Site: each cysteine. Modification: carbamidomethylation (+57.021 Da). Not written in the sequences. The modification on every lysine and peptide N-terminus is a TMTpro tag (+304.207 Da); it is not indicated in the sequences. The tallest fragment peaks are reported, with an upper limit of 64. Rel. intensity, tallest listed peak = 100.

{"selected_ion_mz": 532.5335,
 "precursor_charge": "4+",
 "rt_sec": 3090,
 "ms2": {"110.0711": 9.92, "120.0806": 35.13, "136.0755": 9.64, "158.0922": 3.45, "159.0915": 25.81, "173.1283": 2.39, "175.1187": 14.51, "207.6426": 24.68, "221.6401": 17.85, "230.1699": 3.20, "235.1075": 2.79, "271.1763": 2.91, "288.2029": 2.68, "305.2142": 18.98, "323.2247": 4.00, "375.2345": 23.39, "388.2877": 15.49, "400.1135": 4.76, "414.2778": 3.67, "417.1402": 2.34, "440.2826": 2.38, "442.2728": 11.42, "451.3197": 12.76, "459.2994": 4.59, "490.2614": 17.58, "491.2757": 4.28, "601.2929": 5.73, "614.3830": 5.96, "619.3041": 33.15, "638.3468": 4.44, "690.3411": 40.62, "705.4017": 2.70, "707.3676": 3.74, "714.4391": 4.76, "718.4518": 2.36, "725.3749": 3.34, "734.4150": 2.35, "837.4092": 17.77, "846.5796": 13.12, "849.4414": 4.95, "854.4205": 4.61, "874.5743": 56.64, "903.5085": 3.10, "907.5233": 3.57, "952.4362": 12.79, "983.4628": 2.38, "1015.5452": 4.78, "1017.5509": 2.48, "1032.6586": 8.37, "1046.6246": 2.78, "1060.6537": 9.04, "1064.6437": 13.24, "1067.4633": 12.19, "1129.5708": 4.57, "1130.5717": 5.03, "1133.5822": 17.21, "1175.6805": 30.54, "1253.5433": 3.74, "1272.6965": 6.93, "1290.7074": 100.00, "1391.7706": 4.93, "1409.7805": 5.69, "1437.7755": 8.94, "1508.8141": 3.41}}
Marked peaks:
175.1187	y1 +R
288.2029	y2 +L
375.2345	y3 +S
490.2614	y4 +D
619.3041	y5 +E
690.3411	y6 +A
837.4092	y7 +F
952.4362	y8 +D
1067.4633	y9 +N[Deamidated]
1253.5433	y10 +W
442.2728	b1 +H
221.6401	b1²⁺
874.5743	b2 +K
1060.6537	b3 +W
1175.6805	b4 +N[Deamidated]
1290.7074	b5 +D
1437.7755	b6 +F
1508.8141	b7 +A
158.0922	y1-NH3
271.1763	y2-NH3
601.2929	y5-H2O
1272.6965	b5-H2O
414.2778	a1
846.5796	a2
1032.6586	a3
1409.7805	a6
417.1402	int WN[Deamidated]D
734.4150	int KWN[Deamidated]
849.4414	int KWN[Deamidated]D
110.0711	imm. H
120.0806	imm. F
159.0915	imm. W
305.2142	cleaved tag
Best match: HKWN[Deamidated]DFAEDSLR (prob. 0.99)
Formula: C83[13C]14H145N21[15N]4O28
Calculated monoisotopic mass: 2126.1042 Da
Explained intensity: 75%
Bonds covered: 11 of 11
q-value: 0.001
Precursor neutral mass: 2126.105 Da
Order taken from the database: none

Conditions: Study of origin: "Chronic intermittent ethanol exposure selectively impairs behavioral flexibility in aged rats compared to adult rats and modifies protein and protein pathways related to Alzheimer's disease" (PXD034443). This sample is of Rattus norvegicus origin. Recorded for this sample: material: hippocampus; time: aged (70 weeks old at start); tmt mix: ethanol gavage and water gavage rats; fraction: 23. The peptides come from proteins digested with trypsin. Acquisition instrument: Q Exactive HF.